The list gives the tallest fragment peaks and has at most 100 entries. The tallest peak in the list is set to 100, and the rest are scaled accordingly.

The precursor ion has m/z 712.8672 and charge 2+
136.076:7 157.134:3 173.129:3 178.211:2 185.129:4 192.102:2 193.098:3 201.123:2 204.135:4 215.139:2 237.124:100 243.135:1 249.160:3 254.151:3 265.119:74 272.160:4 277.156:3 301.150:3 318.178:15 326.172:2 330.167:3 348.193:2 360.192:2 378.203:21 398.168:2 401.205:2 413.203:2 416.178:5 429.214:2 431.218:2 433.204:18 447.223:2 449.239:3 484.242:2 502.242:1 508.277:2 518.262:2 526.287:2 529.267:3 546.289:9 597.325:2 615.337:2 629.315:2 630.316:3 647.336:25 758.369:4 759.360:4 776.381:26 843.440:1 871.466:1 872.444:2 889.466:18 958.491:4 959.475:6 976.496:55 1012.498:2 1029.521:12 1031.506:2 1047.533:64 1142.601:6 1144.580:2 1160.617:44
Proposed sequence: TYLASLETLDNGK
Estimated probability: 0.99
Not ruled out: none close
Mass error: +0.3 ppm; Share of listed intensity explained: 94%; Backbone bonds with an ion: 10 of 12; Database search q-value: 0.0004; Protein's organism: Trichoplusia ni; Measured neutral mass: 1423.720 Da; Order taken from the database: T1-Y2, G12-K13
Ion assignments:
204.14: y2
318.18: y3
433.20: y4
546.29: y5
647.34: y6
776.38: y7
889.47: y8
976.50: y9
1047.53: y10
1160.62: y11
265.12: b2
378.20: b3
449.24: b4
301.15: y3-NH3
416.18: y4-NH3
529.27: y5-NH3
630.32: y6-NH3
758.37: y7-H2O
759.36: y7-NH3
872.44: y8-NH3
958.49: y9-H2O
959.48: y9-NH3
1029.52: y10-H2O
1142.60: y11-H2O
360.19: b3-H2O
518.26: b5-H2O
237.12: a2
157.13: int(LA-CO)
173.13: int(SL-CO)
185.13: int(LA)
201.12: int(SL)
215.14: int(TL)
243.14: int(LE)
249.16: int(YL-CO)
254.15: int(LAS-H2O)
272.16: int(LAS)
277.16: int(YL)
330.17: int(SLE)
348.19: int(YLA)
401.21: int(ASLE)
136.08: imm(Y)

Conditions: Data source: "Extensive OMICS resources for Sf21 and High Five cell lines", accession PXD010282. Species listed for the study: Spodoptera frugiperda and Trichoplusia ni. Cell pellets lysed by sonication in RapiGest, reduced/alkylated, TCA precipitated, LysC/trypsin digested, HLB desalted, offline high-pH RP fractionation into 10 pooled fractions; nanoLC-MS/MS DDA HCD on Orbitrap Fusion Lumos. Experimental condition: strain: High Five; material: cells; extract: tryptic peptides, high pH reversed-phase prefractionated; method: MaxQuant Andromeda peak list, HCD FTMS. The sample was digested using trypsin. Fragment m/z values are singly charged equivalents where a charge could be assigned, and as recorded otherwise.